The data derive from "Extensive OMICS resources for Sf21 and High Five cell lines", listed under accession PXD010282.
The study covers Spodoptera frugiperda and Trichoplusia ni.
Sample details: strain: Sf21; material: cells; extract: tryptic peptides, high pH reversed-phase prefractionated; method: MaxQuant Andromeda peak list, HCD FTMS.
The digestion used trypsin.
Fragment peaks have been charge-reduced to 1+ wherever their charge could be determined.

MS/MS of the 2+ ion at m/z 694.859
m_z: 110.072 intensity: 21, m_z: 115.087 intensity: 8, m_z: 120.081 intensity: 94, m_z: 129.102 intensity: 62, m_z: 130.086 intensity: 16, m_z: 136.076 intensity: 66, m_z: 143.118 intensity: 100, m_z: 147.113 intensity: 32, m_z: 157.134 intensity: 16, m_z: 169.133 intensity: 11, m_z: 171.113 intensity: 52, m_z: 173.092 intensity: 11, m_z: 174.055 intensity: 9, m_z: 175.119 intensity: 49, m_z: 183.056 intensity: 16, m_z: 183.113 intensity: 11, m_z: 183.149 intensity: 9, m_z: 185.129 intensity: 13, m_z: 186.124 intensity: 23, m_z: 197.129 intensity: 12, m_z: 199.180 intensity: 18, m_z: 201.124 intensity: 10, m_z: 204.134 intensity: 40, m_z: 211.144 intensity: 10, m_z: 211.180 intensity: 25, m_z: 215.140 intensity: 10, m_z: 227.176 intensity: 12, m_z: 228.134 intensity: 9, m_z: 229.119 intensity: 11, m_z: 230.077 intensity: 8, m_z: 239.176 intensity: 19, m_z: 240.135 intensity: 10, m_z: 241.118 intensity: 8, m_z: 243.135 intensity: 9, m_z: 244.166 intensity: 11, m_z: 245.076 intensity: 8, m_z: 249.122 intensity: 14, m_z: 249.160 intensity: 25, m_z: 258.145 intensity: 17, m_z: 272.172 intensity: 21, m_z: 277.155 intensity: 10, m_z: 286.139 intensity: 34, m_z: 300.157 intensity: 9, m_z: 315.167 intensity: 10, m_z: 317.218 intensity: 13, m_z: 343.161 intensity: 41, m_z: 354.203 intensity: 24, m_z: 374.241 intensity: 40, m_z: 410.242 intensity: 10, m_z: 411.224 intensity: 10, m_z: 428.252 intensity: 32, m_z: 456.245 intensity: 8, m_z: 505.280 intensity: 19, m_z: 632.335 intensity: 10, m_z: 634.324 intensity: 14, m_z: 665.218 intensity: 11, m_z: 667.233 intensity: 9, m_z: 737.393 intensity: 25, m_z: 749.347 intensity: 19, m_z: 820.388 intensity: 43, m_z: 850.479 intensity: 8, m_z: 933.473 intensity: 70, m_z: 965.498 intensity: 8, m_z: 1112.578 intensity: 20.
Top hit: GLN[+0.9840]GILADEMGLGK [0.95]
PTMs: deamidation on N3 | Elemental formula: C59H101N15O21S | Share of listed intensity explained: 56% | Bonds covered: 12 of 13 | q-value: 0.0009
Interpreted peaks:
m_z: 110.072 intensity: 21 label: n/a, m_z: 115.087 intensity: 8 label: n/a, m_z: 120.081 intensity: 94 label: n/a, m_z: 129.102 intensity: 62 label: y1-H2O, m_z: 130.086 intensity: 16 label: y1-NH3, m_z: 136.076 intensity: 66 label: n/a, m_z: 143.118 intensity: 100 label: a2, m_z: 147.113 intensity: 32 label: y1, m_z: 157.134 intensity: 16 label: int LA-CO, m_z: 169.133 intensity: 11 label: n/a, m_z: 171.113 intensity: 52 label: b2, m_z: 173.092 intensity: 11 label: n/a, m_z: 174.055 intensity: 9 label: n/a, m_z: 175.119 intensity: 49 label: n/a, m_z: 183.056 intensity: 16 label: n/a, m_z: 183.113 intensity: 11 label: n/a, m_z: 183.149 intensity: 9 label: n/a, m_z: 185.129 intensity: 13 label: int LA, m_z: 186.124 intensity: 23 label: y2-H2O, m_z: 197.129 intensity: 12 label: n/a, m_z: 199.180 intensity: 18 label: int IL-CO, m_z: 201.124 intensity: 10 label: int LN[+0.9840]-CO, m_z: 204.134 intensity: 40 label: y2, m_z: 211.144 intensity: 10 label: n/a, m_z: 211.180 intensity: 25 label: n/a, m_z: 215.140 intensity: 10 label: n/a, m_z: 227.176 intensity: 12 label: int IL, m_z: 228.134 intensity: 9 label: int GLG, m_z: 229.119 intensity: 11 label: int LN[+0.9840], m_z: 230.077 intensity: 8 label: n/a, m_z: 239.176 intensity: 19 label: n/a, m_z: 240.135 intensity: 10 label: n/a, m_z: 241.118 intensity: 8 label: n/a, m_z: 243.135 intensity: 9 label: n/a, m_z: 244.166 intensity: 11 label: n/a, m_z: 245.076 intensity: 8 label: int DE, m_z: 249.122 intensity: 14 label: n/a, m_z: 249.160 intensity: 25 label: n/a, m_z: 258.145 intensity: 17 label: a3, m_z: 272.172 intensity: 21 label: n/a, m_z: 277.155 intensity: 10 label: n/a, m_z: 286.139 intensity: 34 label: b3, m_z: 300.157 intensity: 9 label: int LAD, m_z: 315.167 intensity: 10 label: a4, m_z: 317.218 intensity: 13 label: y3, m_z: 343.161 intensity: 41 label: b4, m_z: 354.203 intensity: 24 label: n/a, m_z: 374.241 intensity: 40 label: y4, m_z: 410.242 intensity: 10 label: n/a, m_z: 411.224 intensity: 10 label: n/a, m_z: 428.252 intensity: 32 label: a5, m_z: 456.245 intensity: 8 label: b5, m_z: 505.280 intensity: 19 label: y5, m_z: 632.335 intensity: 10 label: n/a, m_z: 634.324 intensity: 14 label: y6, m_z: 665.218 intensity: 11 label: n/a, m_z: 667.233 intensity: 9 label: n/a, m_z: 737.393 intensity: 25 label: n/a, m_z: 749.347 intensity: 19 label: y7, m_z: 820.388 intensity: 43 label: y8, m_z: 850.479 intensity: 8 label: n/a, m_z: 933.473 intensity: 70 label: y9, m_z: 965.498 intensity: 8 label: n/a, m_z: 1112.578 intensity: 20 label: n/a.